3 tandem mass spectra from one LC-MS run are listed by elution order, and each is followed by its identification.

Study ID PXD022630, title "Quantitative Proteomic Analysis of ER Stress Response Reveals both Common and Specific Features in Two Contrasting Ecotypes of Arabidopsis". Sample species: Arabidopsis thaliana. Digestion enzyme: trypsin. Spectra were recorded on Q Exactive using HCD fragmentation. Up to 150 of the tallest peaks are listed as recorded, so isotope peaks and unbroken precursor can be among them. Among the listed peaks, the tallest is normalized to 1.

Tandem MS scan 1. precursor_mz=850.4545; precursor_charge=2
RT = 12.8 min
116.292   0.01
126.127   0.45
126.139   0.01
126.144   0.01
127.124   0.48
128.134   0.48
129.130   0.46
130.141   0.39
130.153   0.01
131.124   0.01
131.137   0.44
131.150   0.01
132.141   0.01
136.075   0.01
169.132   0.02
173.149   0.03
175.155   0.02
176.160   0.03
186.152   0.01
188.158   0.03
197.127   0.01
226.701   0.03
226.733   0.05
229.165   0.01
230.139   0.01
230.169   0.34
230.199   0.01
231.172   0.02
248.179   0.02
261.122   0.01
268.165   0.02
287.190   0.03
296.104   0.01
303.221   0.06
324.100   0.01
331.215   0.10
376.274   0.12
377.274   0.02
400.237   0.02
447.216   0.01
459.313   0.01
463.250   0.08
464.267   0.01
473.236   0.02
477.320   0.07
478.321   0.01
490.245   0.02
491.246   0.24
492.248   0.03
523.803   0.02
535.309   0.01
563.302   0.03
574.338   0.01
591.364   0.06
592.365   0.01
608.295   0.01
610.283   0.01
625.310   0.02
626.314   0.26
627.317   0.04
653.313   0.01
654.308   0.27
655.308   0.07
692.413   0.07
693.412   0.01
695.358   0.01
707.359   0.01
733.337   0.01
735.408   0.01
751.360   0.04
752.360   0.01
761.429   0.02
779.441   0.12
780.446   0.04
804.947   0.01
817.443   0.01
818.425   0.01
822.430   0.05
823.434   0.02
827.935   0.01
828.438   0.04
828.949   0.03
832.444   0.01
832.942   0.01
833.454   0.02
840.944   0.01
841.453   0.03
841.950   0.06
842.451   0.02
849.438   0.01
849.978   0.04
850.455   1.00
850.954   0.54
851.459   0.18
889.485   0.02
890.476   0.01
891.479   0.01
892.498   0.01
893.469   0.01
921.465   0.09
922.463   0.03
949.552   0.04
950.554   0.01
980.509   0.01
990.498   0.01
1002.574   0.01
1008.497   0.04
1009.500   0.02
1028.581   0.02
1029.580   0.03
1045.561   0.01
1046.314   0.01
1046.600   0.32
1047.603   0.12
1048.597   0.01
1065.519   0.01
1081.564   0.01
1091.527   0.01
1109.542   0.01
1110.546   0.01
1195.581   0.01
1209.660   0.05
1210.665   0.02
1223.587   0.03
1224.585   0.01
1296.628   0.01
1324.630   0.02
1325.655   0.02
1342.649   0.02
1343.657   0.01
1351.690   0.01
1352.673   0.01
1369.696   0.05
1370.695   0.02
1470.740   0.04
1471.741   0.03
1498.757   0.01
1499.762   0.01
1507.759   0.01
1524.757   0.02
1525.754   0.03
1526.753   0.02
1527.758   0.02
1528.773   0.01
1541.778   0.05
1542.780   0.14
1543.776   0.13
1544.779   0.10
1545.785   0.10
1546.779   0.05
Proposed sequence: [TMT6plex]-TC[Carbamidomethyl]YPVASTNTK[TMT6plex] - very high
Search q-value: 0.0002
Residues the ladder does not order: V5-A6
Fragment matches: 126.127 tag reporter | 127.124 tag reporter | 128.134 tag reporter | 129.130 tag reporter | 130.141 tag reporter | 131.137 tag reporter | 131.150 tag reporter | 132.141 tag reporter isotope | 136.075 immonium Y | 169.132 int(PV-CO) | 197.127 int(PV) | 230.169 tag ion | 231.172 tag ion isotope | 261.122 int(YP) | 268.165 int(PVA) | 296.104 int(C[Carbamidomethyl]Y-CO) | 303.221 a1 | 324.100 int(C[Carbamidomethyl]Y) | 331.215 b1 | 376.274 y1 | 377.274 y1 isotope | 459.313 y2-H2O | 463.250 a2 | 473.236 b2-H2O | 477.320 y2 | 478.321 y2 isotope | 491.246 b2 | 492.248 b2 isotope | 523.803 y8++ | 574.338 y3-NH3 | 591.364 y3 | 592.365 y3 isotope | 626.314 a3 | 627.317 a3 isotope | 654.308 b3 | 655.308 b3 isotope | 692.413 y4 | 693.412 y4 isotope | 751.360 b4 | 752.360 b4 isotope | 761.429 y5-H2O | 779.441 y5 | 780.446 y5 isotope | 833.454 y6-NH3 | 841.453 p-H2O++ | 841.950 p-H2O++ isotope | 842.451 p-H2O++ 2nd isotope | 850.455 p++ | 850.954 p++ isotope | 851.459 p++ 2nd isotope | 893.469 a6 | 921.465 b6 | 922.463 b6 isotope | 949.552 y7 | 950.554 y7 isotope | 980.509 a7 | 1008.497 b7 | 1009.500 b7 isotope | 1028.581 y8-H2O | 1029.580 y8-NH3 | 1046.600 y8 | 1047.603 y8 isotope | 1048.597 y8 2nd isotope | 1091.527 b8-H2O | 1109.542 b8 | 1110.546 b8 isotope | 1195.581 a9 | 1209.660 y9 | 1210.665 y9 isotope | 1223.587 b9 | 1224.585 b9 isotope | 1296.628 a10 | 1324.630 b10 | 1351.690 y10-H2O | 1352.673 y10-NH3 | 1369.696 y10 | 1370.695 y10 isotope

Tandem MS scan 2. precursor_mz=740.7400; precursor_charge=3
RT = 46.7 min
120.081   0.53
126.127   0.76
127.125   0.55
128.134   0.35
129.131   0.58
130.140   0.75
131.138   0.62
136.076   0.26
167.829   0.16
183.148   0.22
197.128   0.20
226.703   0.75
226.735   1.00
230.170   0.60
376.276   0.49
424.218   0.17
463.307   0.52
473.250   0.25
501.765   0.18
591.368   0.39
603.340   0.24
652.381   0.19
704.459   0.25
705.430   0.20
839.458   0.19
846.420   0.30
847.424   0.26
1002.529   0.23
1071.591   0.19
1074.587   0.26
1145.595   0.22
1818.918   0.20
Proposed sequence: [TMT6plex]-LMEENVGAAMQLLQSK[TMT6plex] - high
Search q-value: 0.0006
Residues the ladder does not order: L1-E3, E4-N5, V6-G7, A8-L12
Fragment matches: 126.127 tag reporter | 127.125 tag reporter | 128.134 tag reporter | 129.131 tag reporter | 130.140 tag reporter | 131.138 tag reporter | 230.170 tag ion | 376.276 y1 | 463.307 y2 | 591.368 y3 | 603.340 b3 | 704.459 y4 | 846.420 b5 | 847.424 b5 isotope | 1002.529 b7

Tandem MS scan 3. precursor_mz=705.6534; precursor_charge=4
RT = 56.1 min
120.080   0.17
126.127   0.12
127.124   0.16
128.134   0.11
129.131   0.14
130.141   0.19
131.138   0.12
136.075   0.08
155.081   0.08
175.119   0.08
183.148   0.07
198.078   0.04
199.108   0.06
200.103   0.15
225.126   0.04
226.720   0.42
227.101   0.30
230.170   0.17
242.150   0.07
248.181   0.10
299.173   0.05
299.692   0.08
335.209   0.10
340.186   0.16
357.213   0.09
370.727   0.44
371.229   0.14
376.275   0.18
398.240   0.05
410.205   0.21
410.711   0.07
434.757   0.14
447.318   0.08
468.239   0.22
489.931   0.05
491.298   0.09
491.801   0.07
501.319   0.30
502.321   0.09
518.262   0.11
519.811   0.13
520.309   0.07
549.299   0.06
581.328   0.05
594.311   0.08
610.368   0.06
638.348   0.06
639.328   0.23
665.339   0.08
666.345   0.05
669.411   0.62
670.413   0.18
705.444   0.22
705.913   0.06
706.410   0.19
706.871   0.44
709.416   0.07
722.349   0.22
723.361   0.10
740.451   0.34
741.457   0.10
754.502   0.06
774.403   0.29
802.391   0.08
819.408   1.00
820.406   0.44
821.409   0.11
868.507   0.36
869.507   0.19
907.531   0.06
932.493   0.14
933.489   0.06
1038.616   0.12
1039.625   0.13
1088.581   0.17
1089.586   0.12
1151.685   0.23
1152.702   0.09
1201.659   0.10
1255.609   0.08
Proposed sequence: [TMT6plex]-ISAPAAQLGLPELQLGVIPGFGGTQR - very high
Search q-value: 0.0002
Residues the ladder does not order: I1-A3, P4-A5, L8-G9, P11-Q14, G16-V17, G22-Q25
Fragment matches: 120.080 immonium F | 126.127 tag reporter | 127.124 tag reporter | 128.134 tag reporter | 129.131 tag reporter | 130.141 tag reporter | 131.138 tag reporter | 155.081 int(PG) | 175.119 y1 | 199.108 int(PE-CO) | 200.103 int(AQ) | 227.101 int(PE) | 230.170 tag ion | 242.150 int(QL) | 299.173 int(QLG) | 340.186 int(LPE) | 398.240 int(QLGV) | 410.205 y8++ | 410.711 y8++ isotope | 468.239 int(PELQ) | 501.319 b3 | 502.321 b3 isotope | 518.262 y5 | 581.328 int(PELQL) | 638.348 int(PELQLG) | 665.339 y6 | 666.345 y6 isotope | 669.411 b5 | 670.413 b5 isotope | 722.349 y7 | 723.361 y7 isotope | 740.451 b6 | 741.457 b6 isotope | 802.391 y8-NH3 | 819.408 y8 | 820.406 y8 isotope | 821.409 y8 2nd isotope | 868.507 b7 | 869.507 b7 isotope | 932.493 y9 | 933.489 y9 isotope | 1038.616 b9 | 1039.625 b9 isotope | 1088.581 y11 | 1089.586 y11 isotope | 1151.685 b10 | 1152.702 b10 isotope | 1201.659 y12